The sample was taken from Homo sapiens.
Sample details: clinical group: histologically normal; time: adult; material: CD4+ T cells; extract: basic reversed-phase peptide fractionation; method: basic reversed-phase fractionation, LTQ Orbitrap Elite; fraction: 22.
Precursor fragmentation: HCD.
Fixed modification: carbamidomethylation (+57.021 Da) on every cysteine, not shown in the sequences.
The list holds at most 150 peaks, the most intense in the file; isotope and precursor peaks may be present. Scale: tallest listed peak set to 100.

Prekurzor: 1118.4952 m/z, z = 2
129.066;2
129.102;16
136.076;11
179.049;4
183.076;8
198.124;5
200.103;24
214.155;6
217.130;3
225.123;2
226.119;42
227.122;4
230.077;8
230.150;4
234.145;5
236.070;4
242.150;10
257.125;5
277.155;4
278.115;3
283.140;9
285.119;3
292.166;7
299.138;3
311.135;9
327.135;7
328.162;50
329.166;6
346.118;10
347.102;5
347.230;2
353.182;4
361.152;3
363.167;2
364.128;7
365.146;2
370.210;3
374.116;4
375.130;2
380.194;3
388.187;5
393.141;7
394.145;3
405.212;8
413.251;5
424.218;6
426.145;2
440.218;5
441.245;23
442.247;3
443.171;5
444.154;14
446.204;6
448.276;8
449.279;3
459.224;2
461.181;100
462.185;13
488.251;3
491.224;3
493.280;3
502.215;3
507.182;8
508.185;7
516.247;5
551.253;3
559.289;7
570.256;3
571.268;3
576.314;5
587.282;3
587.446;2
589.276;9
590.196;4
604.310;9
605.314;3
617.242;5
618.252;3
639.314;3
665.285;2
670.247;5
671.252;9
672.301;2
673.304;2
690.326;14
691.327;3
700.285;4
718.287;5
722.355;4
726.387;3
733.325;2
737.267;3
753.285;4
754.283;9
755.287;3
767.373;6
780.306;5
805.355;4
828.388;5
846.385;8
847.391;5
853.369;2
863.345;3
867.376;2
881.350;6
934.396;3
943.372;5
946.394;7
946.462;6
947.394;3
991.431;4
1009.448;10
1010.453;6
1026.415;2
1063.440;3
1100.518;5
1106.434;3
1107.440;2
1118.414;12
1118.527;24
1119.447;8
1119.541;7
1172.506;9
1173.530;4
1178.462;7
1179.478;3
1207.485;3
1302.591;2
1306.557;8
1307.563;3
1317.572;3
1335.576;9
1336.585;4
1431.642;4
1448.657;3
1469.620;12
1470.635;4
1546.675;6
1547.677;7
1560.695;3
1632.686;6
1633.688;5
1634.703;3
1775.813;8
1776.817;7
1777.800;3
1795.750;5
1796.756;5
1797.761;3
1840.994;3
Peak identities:
* 461.181 = y4
* 328.162 = b3
* 226.119 = int. PQ
* 200.103 = b2
* 441.245 = b4
* 444.154 = y4-NH3
* 690.326 = y6
* 462.185 = y4 M+1
* 1469.620 = y12
* 136.076 = imm Y
* 242.150 = int. QL
* 346.118 = y3-H2O
* 589.276 = y5
* 604.310 = b5
* 283.140 = int. PQG
* 311.135 = b3-NH3
* 183.076 = b2-NH3
* 1775.813 = b14
* 405.212 = int. QLY
* 1306.557 = y11
* 1178.462 = y10
* 364.128 = y3
* 1547.677 = b12 M+1
* 1776.817 = b14 M+1
* 327.135 = int. YY
* 292.166 = int. YK
* 214.155 = int. QL-CO
* 1546.675 = b12
* 424.218 = b4-NH3
* 767.373 = b6
* 329.166 = b3 M+1
* 1632.686 = y13
* 1633.688 = y13 M+1
* 576.314 = a5
* 347.102 = y3-NH3
* 413.251 = a4
* 257.125 = int. QQ
* 1795.750 = y14
* 1796.756 = y14 M+1
* 198.124 = int. PQ-CO
* 440.218 = int. LYY
* 443.171 = y4-H2O
* 179.049 = y1
* 230.150 = int. TK
* 277.155 = int. LY
* 227.122 = int. PQ M+1
* 805.355 = y7
* 1431.642 = b11
* 1470.635 = y12 M+1
* 236.070 = y2
* 1063.440 = y9
* 691.327 = y6 M+1
* 587.282 = b9^2
* 442.247 = b4 M+1
* 605.314 = b5 M+1
* 934.396 = y8
* 370.210 = int. QQL
* 1797.761 = y14 M+2
* 570.256 = int. YYKD
* 1307.563 = y11 M+1
* 502.215 = int. KDEE
* 1634.703 = y13 M+2
* 299.138 = int. YY-CO
* 673.304 = y6-NH3
* 1302.591 = b10
Possible peptides:
1. AQQLYYYKDEEDTKPQGC (99%)
Protein match: Rho GTPase-activating protein 25 (ARHGAP25, P42331)
Species: Homo sapiens